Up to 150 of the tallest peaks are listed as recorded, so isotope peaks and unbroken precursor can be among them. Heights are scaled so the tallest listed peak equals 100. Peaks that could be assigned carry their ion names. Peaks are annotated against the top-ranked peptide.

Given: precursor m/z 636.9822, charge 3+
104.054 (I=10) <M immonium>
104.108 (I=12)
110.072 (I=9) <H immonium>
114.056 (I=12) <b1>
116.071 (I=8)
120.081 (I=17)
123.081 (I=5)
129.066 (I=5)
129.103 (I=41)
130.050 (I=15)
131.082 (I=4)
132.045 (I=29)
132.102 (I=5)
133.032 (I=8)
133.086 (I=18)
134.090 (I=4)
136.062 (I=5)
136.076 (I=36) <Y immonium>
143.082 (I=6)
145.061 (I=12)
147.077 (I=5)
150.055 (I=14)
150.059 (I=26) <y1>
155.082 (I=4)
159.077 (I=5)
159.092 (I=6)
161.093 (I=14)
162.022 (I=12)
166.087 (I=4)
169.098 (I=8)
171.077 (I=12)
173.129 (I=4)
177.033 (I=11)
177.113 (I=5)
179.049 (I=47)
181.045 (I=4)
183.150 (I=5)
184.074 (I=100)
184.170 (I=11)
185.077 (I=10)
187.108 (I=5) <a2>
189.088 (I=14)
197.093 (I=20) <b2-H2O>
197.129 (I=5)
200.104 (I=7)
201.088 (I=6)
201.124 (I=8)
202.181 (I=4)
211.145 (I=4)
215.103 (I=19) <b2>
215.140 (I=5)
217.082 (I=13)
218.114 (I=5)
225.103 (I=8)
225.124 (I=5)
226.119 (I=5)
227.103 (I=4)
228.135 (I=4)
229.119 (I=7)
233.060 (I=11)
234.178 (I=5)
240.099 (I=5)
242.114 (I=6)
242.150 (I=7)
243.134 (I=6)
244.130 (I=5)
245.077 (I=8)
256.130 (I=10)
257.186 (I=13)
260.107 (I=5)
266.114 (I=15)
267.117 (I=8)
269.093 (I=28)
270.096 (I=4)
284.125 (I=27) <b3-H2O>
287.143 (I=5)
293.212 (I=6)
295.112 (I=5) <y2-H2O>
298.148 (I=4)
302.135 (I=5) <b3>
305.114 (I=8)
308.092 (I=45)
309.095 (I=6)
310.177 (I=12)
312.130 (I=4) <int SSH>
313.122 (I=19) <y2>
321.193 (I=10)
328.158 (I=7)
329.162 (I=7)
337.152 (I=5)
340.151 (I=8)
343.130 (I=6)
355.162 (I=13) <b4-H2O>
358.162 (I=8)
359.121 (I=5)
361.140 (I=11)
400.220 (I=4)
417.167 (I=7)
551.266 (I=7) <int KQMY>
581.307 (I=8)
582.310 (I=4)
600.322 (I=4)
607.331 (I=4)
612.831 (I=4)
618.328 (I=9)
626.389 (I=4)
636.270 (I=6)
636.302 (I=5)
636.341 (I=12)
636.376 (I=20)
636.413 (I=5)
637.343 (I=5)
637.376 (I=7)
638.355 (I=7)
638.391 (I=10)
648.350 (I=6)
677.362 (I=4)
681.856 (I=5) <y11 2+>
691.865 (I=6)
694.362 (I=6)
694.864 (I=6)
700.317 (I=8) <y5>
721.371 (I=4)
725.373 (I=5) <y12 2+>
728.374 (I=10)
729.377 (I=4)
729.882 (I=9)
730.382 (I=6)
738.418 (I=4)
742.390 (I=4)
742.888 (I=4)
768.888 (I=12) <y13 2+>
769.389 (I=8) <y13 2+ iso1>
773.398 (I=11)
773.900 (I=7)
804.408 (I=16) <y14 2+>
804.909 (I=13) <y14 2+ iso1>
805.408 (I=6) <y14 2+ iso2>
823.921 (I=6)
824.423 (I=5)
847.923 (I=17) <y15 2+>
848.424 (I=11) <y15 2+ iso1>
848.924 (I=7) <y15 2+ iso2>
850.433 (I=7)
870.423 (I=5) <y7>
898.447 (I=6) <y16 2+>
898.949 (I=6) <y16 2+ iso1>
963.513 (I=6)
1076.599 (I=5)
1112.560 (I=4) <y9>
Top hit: (+42.01)-ATSASSHLNKGIKQMYM, secure, 99%
Chemical formula: C81H133N23O26S2 | Calculated monoisotopic mass: 1907.9234 Da | Precursor mass error: +0.7 ppm | Bond coverage: 11 of 16 | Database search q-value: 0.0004 | From protein: Glutamine synthetase (Glul, P15105) | Protein's organism: Mus musculus | Neutral mass: 1907.925 Da

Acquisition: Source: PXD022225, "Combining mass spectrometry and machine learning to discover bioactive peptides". Sample: Mus musculus. The analysis was done without digesting the sample with a protease. Fragmented using HCD.